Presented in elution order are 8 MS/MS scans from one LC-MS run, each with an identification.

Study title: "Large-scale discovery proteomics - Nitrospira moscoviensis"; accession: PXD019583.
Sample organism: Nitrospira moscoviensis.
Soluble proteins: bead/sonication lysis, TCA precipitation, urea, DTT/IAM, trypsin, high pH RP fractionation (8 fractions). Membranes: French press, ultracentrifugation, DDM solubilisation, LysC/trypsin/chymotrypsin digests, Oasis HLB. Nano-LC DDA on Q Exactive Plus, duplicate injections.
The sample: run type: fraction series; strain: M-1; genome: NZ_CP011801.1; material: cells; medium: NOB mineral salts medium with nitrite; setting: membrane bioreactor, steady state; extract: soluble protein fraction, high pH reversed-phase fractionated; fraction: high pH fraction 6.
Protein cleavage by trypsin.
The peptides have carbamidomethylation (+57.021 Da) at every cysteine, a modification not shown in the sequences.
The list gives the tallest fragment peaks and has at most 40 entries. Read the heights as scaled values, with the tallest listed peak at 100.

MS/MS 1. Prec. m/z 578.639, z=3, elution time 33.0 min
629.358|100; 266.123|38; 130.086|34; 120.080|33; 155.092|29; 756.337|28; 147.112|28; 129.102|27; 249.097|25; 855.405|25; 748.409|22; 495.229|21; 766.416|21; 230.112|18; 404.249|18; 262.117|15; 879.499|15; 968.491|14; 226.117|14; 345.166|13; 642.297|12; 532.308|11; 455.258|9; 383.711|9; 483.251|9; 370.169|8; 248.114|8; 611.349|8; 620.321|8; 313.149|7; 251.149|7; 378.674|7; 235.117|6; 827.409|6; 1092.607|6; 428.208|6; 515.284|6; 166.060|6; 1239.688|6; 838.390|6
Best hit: HQTQFNVIHPQSGLK - confident
Share of listed intensity explained: 90%
Organism: Nitrospira moscoviensis
Fragment ions: Imm-F at 120.080, y1-H2O at 129.102, y1-NH3 at 130.086, y1 at 147.112, int. PQ at 226.117, int. QT at 230.112, int. HP at 235.117, b2-H2O at 248.114, b2-NH3 at 249.097, int. IH at 251.149, int. FN at 262.117, b2 at 266.123, int. PQS at 313.149, int. PQSG at 370.169, b6 2+ at 378.674, y7 2+ at 383.711, y4 at 404.249, b7 2+ at 428.208, int. PQSGL at 483.251, b4 at 495.229, y5-NH3 at 515.284, y5 at 532.308, y6-H2O at 611.349, y6 at 629.358, b5 at 642.297, y7-H2O at 748.409, b6 at 756.337, y7 at 766.416, a7 at 827.409, b7 at 855.405, y8 at 879.499, b8 at 968.491, y10 at 1092.607, y11 at 1239.688

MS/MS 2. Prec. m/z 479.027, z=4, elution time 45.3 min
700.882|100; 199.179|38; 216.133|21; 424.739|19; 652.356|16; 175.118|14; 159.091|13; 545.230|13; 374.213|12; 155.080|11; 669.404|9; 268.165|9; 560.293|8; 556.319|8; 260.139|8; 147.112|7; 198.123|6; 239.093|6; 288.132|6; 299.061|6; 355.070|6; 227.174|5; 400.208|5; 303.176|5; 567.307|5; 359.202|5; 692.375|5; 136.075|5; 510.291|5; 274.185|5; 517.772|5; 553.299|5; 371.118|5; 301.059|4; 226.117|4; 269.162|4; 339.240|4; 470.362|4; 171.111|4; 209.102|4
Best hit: LIASKPGLVADVAYRPSR - confident
Share of listed intensity explained: 65%
Organism: Nitrospira moscoviensis
Fragment ions: Imm-Y at 136.075, int. PG at 155.080, int. GL at 171.111, y1 at 175.118, int. SK-H2O at 198.123, a2 at 199.179, int. SK at 216.133, b2 at 227.174, int. PGL at 268.165, y3 at 359.202, y7 2+ at 424.739, y14 3+ at 510.291, y9 2+ at 517.772, int. PGLVAD at 553.299, y10 2+ at 567.307, y12 2+ at 652.356, y13-NH3 2+ at 692.375, y13 2+ at 700.882

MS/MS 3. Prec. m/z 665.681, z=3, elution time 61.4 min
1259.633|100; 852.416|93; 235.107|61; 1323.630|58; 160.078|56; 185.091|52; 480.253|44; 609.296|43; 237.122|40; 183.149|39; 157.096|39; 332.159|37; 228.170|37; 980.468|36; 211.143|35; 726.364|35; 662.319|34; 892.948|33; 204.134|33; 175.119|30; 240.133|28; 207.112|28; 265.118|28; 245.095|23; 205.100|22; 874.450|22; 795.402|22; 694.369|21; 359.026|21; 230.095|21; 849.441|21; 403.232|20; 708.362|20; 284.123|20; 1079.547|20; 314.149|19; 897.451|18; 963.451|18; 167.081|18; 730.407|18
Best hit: LPSFVKPM[Oxidation]VQGSVEAYAR - confident
Share of listed intensity explained: 74%
Organism: Nitrospira moscoviensis
Fragment ions: int. PS-CO at 157.096, int. PS-H2O at 167.081, y1 at 175.119, a2 at 183.149, int. PS at 185.091, int. SF-CO at 207.112, b2 at 211.143, int. VK at 228.170, int. SF at 235.107, int. PM[Oxidation] at 245.095, int. PSF-H2O at 314.149, int. PSF at 332.159, y4 at 480.253, y5 at 609.296, y12 2+ at 662.319, y13-CH4SO 2+ at 694.369, y6 at 708.362, y13 2+ at 726.364, y7 at 795.402, y15 2+ at 849.441, y8 at 852.416, y16 2+ at 892.948, y9-NH3 at 963.451, y9 at 980.468, y10 at 1079.547, y12-CH4SO at 1259.633, y12 at 1323.630

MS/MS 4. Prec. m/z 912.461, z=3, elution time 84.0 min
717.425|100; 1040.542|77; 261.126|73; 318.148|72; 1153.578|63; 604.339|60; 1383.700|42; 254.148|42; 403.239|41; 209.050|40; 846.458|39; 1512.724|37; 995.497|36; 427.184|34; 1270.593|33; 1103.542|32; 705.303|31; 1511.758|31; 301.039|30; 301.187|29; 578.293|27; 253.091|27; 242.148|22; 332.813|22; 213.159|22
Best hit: LM[Oxidation]GIVSEHDLLGALDDGHELGTVTAR - fairly confident
Share of listed intensity explained: 69%
Organism: Nitrospira moscoviensis
Fragment ions: int. IV at 213.159, int. LGA at 242.148, int. HD at 253.091, b3-CH4SO at 254.148, b2 at 261.126, b3 at 318.148, y11 2+ at 578.293, y6 at 604.339, y7 at 717.425, y8 at 846.458, y19 2+ at 995.497, y10 at 1040.542, y21 2+ at 1103.542, y12 at 1270.593, y13 at 1383.700, y15 at 1511.758

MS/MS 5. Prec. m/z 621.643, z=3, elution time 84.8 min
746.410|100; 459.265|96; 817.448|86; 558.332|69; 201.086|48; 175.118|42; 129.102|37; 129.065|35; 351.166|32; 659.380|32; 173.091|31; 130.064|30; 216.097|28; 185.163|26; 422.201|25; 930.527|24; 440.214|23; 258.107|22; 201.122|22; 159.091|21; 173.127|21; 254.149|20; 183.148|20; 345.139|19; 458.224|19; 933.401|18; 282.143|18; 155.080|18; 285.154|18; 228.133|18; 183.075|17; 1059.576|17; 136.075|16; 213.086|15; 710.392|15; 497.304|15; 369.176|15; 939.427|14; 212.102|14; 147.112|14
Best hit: EAVSAMSQELASTVGNLR - confident
Share of listed intensity explained: 69%
Organism: Nitrospira moscoviensis
Fragment ions: a2 at 173.091, int. TV-CO at 173.127, y1 at 175.118, b2-H2O at 183.075, b2 at 201.086, int. TV at 201.122, int. SQ at 216.097, int. NL at 228.133, int. QE at 258.107, b3-H2O at 282.143, int. GNL at 285.154, int. SQE at 345.139, b4-H2O at 369.176, b5-H2O at 440.214, b5 at 458.224, y4 at 459.265, y5 at 558.332, y6 at 659.380, y7 at 746.410, y8 at 817.448, y9 at 930.527, b9 at 933.401, y10 at 1059.576

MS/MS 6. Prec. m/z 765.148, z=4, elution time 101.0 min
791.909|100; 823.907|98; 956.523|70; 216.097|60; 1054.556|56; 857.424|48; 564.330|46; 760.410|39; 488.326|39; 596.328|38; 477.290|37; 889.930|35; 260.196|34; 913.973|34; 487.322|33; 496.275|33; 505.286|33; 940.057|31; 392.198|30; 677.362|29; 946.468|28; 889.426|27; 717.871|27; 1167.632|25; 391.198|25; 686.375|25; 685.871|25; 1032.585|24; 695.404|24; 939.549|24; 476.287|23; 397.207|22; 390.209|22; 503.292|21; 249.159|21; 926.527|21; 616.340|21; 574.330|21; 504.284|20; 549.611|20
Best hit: AKPADLVIMDILMPDQDGLESIM[Oxidation]TLRR - fairly confident
Share of listed intensity explained: 47%
Organism: Nitrospira moscoviensis
Fragment ions: int. PADL at 397.207, int. PADLV at 496.275, y14 3+ at 549.611, y10-CH4SO 2+ at 564.330, y10 2+ at 596.328, y12-CH4SO 2+ at 685.871, y12-CH4SO 2+ isotope at 686.375, b7 at 695.404, y12 2+ at 717.871, y14-CH4SO 2+ at 791.909, y14 2+ at 823.907, y15-CH4SO 2+ at 857.424, y15 2+ at 889.426, y15 2+ isotope at 889.930, b10 at 1054.556, b11 at 1167.632

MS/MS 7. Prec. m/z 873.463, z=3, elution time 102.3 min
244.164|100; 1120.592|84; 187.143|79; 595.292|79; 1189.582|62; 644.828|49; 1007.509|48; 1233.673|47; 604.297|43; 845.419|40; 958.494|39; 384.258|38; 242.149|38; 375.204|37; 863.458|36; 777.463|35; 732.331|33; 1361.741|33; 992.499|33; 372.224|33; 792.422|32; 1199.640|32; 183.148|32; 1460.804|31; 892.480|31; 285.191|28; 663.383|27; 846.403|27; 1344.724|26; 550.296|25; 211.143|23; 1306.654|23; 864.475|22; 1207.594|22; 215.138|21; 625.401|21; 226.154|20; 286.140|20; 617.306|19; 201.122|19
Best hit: LPPQNLEAEQSVLGAILLDNGAMPK - confident
Share of listed intensity explained: 45%
Organism: Nitrospira moscoviensis
Fragment ions: a2 at 183.148, b2 at 211.143, y2-H2O at 226.154, int. LGA at 242.149, y2 at 244.164, y3 at 375.204, b5 at 550.296, y6 at 617.306, b6 at 663.383, y7 at 732.331, b7 at 792.422, y8 at 845.419, b8 at 863.458, y9 at 958.494, b9 at 992.499, b11-H2O at 1189.582, y12 at 1199.640, b11 at 1207.594, b12 at 1306.654
Likely interfering peptide: KGVVQILDDLAALAYR (2+), giving b3 at 285.191, b4 at 384.258, b6 at 625.401, y7 at 777.463, y8 at 892.480, y9 at 1007.509, y10 at 1120.592, y11 at 1233.673, y12 at 1361.741, y13 at 1460.804

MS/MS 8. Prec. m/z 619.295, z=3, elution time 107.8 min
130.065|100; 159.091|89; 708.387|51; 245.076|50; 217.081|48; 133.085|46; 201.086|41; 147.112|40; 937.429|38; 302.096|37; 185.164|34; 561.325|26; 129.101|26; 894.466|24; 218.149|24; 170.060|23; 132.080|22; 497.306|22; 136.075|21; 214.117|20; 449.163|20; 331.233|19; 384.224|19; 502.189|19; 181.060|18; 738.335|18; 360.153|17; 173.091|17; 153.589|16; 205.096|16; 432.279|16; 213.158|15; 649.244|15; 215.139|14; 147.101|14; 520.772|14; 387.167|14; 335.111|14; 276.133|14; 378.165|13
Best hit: DEGFAELAEWFETLAK - confident
Share of listed intensity explained: 59%
Organism: Nitrospira moscoviensis
Fragment ions: y1-H2O at 129.101, y1 at 147.112, Imm-W at 159.091, int. AE-CO at 173.091, int. AE at 201.086, int. GF at 205.096, int. TL at 215.139, a2 at 217.081, y2 at 218.149, b2 at 245.076, int. GFA at 276.133, b3 at 302.096, y3 at 331.233, int. FET-H2O at 360.153, int. FET at 378.165, int. AEW at 387.167, y4 at 432.279, b4 at 449.163, b5-H2O at 502.189, y5 at 561.325, b6 at 649.244, y6 at 708.387, y7 at 894.466